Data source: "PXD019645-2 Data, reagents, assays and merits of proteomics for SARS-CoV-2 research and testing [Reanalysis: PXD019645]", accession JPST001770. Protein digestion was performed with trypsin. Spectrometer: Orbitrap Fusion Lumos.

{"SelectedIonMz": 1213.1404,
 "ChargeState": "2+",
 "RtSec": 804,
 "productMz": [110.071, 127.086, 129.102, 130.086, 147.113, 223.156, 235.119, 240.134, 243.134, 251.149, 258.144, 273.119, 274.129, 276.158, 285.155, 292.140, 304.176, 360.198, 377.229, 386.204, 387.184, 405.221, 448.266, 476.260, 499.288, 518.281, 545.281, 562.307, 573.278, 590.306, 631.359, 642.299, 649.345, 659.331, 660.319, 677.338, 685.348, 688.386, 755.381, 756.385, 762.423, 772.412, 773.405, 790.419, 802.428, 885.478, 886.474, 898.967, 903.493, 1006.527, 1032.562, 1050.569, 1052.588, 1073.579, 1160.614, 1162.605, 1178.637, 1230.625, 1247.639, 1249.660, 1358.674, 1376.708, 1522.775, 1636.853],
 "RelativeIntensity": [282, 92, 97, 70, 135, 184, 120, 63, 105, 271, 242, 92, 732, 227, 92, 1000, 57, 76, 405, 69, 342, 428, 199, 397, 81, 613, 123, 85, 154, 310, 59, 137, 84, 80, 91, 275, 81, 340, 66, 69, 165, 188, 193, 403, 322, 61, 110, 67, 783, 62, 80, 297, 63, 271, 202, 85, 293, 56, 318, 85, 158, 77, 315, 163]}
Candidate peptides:
- GPHLANSILFQSSGLTNGIIEEK (confidence 0.99)
Elemental formula: C107H173N29O35
Theoretical neutral mass: 2424.2649 Da
Bonds covered: 17 of 22
Neutral mass: 2424.266 Da
Order taken from the database: G1-H3, G14-T16, I20-E21
Annotated peaks: imm. H 110.071 | a2 127.086 | y1-18 129.102 | y1-17 130.086 | y1 147.113 | int HL-28 223.156 | int PH 235.119 | int IE 243.134 | int HL 251.149 | y2-18 258.144 | int ANS 273.119 | b3-18 274.129 | y2 276.158 | int NGI 285.155 | b3 292.140 | a4 377.229 | int LANS 386.204 | y3-18 387.184 | b4 405.221 | a5 448.266 | b5 476.260 | y4 518.281 | a6 562.307 | b6-17 573.278 | b6 590.306 | y5 631.359 | b7-18 659.331 | b7 677.338 | y6 688.386 | a8 762.423 | b8-18 772.412 | b8 790.419 | y7 802.428 | b9-17 886.474 | b9 903.493 | b10-18 1032.562 | b10 1050.569 | y10 1073.579 | y11 1160.614 | b11 1178.637 | y12-17 1230.625 | y12 1247.639 | y13-17 1358.674